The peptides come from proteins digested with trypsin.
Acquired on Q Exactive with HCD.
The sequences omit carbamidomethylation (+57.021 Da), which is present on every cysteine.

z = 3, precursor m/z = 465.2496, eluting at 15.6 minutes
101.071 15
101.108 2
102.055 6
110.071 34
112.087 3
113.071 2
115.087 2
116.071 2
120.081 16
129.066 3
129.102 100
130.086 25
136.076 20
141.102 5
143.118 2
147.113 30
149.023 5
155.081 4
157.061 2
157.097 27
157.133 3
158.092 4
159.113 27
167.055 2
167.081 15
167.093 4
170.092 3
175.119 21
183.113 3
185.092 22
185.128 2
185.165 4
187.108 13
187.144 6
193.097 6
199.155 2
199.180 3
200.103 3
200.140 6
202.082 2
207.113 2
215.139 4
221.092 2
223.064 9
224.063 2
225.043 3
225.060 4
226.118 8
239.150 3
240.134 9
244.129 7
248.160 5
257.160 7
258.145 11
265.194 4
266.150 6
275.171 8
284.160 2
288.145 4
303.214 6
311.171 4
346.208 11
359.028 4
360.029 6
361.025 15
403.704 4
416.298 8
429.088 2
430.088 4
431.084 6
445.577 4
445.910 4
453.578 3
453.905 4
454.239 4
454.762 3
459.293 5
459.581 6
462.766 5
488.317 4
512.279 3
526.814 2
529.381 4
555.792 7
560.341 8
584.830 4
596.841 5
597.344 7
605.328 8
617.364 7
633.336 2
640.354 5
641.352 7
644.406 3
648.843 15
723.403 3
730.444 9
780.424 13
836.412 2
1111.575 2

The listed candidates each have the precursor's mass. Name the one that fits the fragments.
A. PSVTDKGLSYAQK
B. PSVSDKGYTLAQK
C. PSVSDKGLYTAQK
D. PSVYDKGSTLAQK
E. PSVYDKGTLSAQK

Selected: B, PSVSDKGYTLAQK. Matched b and y ions per candidate: 8 for A, 14 for B, 12 for C, 10 for D and 8 for E.

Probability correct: 0.99
Assigned peaks: 101.071 (Imm-Q) | 101.108 (Imm-K) | 129.102 (y(1)-H2O+) | 130.086 (y(1)-NH3+) | 136.076 (Imm-Y) | 147.113 (y(1)+) | 157.097 (a(2)+) | 167.081 (b(2)-H2O+) | 185.092 (b(2)+) | 257.160 (y(2)-H2O+) | 258.145 (y(2)-NH3+) | 266.150 (b(3)-H2O+) | 275.171 (y(2)+) | 284.160 (b(3)+) | 346.208 (y(3)+) | 454.762 (y(8)++) | 459.293 (y(4)+) | 512.279 (y(9)++) | 555.792 (y(10)++) | 560.341 (y(5)+) | 605.328 (y(11)++) | 648.843 (y(12)++) | 723.403 (y(6)+) | 780.424 (y(7)+)